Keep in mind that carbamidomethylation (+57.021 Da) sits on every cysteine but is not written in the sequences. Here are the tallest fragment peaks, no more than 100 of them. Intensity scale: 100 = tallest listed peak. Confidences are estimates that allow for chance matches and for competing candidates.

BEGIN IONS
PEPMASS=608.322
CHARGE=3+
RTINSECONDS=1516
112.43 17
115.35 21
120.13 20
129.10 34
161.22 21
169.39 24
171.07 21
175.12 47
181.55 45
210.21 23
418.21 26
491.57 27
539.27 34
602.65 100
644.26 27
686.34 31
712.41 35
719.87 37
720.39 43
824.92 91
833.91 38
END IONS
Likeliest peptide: RVEPGSPAEAAALRAGDR
Match probability: 60%
Not ruled out: n/a
Observed mass: 1821.944 Da
Marked peaks: y1 (175.12); y4 (418.21); precursor-NH3+++ (602.65); y15++ (719.87); b17++ (824.92); y17++ (833.91)

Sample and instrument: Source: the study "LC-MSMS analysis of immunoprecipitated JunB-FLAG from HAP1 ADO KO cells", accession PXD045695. The sample is from Homo sapiens. Sample conditions: strain: HAP1; material: cells; genotype: ADO knockout, transfected with JUNB-FLAG plasmid; health: chronic myelogenous leukemia derived cell line; treatment: non-targeting control siRNA; dose: 25 nM siRNA; medium: IMDM; extract: JUNB-FLAG immunoprecipitation (Flag-Trap), Arg-C digest. How were the spectra acquired? On Orbitrap Eclipse, using HCD.